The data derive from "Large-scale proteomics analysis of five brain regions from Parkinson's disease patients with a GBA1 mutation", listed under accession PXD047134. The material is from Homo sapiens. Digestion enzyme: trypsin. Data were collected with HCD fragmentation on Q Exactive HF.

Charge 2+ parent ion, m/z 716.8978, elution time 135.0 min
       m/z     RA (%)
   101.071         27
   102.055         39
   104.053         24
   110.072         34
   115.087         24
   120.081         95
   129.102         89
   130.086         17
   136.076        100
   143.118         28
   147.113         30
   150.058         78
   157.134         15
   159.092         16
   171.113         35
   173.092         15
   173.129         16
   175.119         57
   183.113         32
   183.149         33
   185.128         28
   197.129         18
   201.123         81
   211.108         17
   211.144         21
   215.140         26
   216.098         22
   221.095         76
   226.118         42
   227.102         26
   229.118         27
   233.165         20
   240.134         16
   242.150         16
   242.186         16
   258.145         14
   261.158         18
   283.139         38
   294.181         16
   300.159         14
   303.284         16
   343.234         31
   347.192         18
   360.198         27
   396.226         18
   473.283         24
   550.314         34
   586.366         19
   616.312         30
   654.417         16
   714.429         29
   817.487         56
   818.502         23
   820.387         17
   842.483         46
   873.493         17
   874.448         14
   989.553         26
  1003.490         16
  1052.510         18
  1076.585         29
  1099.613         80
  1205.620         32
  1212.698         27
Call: KLTPITYPQGLAM
Confidence: very high, 99%
Modifications: none
Molecular formula: C66H109N15O18S
Error: +1.0 ppm
Backbone bonds with an ion: 7 of 12
Protein match: Ras-related C3 botulinum toxin substrate 1 (RAC1, P63000)
Taxon: Homo sapiens
Termini: one end was not made by the enzyme
Fragment annotation: 101.07 -> Imm-Q | 104.05 -> Imm-M | 136.08 -> Imm-Y | 150.06 -> y1 | 221.10 -> y2 | 242.15 -> int GLA | 242.19 -> b2 | 283.14 -> int PQG | 343.23 -> b3 | 396.23 -> int PQGL | 550.31 -> b10(2+) | 616.31 -> y6 | 654.42 -> b6 | 817.49 -> b7 | 1099.61 -> b10 | 1212.70 -> b11